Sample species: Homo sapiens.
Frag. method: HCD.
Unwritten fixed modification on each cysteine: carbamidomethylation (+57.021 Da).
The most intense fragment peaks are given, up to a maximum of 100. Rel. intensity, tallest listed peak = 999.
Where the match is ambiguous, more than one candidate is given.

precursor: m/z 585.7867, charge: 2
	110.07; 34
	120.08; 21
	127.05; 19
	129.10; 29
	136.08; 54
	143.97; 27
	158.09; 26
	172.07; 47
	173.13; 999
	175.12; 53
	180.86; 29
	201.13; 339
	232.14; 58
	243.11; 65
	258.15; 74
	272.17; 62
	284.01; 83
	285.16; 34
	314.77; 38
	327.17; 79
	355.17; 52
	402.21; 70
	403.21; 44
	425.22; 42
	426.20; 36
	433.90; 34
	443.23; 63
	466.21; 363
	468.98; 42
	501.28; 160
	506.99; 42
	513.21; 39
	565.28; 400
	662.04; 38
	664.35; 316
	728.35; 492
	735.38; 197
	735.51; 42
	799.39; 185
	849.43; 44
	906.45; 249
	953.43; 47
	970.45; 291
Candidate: SLGNAYVSM[Oxidation]GR
Reliability: 99%
Lower-ranked matches: -
Modifications: oxidation on M9 | Monoisotopic mass: 1169.5499 Da | Bonds covered: 8 of 10 | Protein match: G-protein-signaling modulator 1 (GPSM1, Q86YR5) | Residues: 334-344 | Taxon: Homo sapiens | Stretches of unproven order: S1-L2, S8-M9
Interpreted peaks: 175.12 = y1, 232.14 = y2, 466.21 = y4, 565.28 = y5, 728.35 = y6, 799.39 = y7, 970.45 = y9, 201.13 = b2, 258.15 = b3, 443.23 = b5, 158.09 = y1-NH3, 402.21 = y4-CH4SO, 501.28 = y5-CH4SO, 664.35 = y6-CH4SO, 735.38 = y7-CH4SO, 849.43 = y8-CH4SO, 906.45 = y9-CH4SO, 953.43 = y9-NH3, 355.17 = b4-NH3, 425.22 = b5-H2O, 426.20 = b5-NH3, 173.13 = a2, 172.07 = int GN, 243.11 = int GNA, 285.16 = int LGN, 136.08 = immonium Y